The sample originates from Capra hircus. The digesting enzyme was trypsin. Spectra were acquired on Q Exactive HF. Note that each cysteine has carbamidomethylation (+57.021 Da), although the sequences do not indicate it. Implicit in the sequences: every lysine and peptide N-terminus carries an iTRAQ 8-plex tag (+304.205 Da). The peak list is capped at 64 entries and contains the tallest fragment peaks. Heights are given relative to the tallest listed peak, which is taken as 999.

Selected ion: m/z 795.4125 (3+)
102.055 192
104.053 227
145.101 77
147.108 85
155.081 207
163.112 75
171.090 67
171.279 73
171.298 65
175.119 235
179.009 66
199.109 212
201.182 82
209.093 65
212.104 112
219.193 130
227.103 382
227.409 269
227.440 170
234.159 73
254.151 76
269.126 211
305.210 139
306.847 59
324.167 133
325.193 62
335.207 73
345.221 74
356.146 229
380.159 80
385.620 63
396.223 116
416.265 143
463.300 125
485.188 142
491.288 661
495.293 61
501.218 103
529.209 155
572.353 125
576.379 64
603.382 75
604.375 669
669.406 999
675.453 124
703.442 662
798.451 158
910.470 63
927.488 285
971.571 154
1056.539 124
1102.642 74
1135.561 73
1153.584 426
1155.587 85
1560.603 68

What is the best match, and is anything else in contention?
* WIVPGGGMEPEEEPGVAAVR	99%

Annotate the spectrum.
175.119,y1
345.221,y3
416.265,y4
572.353,y6
669.406,y7
335.207,y7 2+
798.451,y8
927.488,y9
1056.539,y10
1153.584,y11
491.288,b1
604.375,b2
703.442,b3
971.571,b7
910.470,y9-NH3
1135.561,y11-H2O
463.300,a1
576.379,a2
675.453,a3
155.081,internal PG
199.109,internal EP-CO
209.093,internal EP-H2O
212.104,internal PGG
227.103,internal EP
254.151,internal VPG
269.126,internal PGGG
356.146,internal EPE
396.223,internal PGVAA
485.188,internal EPEE
495.293,internal PGVAAV
529.209,internal PGGGME
102.055,Imm-E
104.053,Imm-M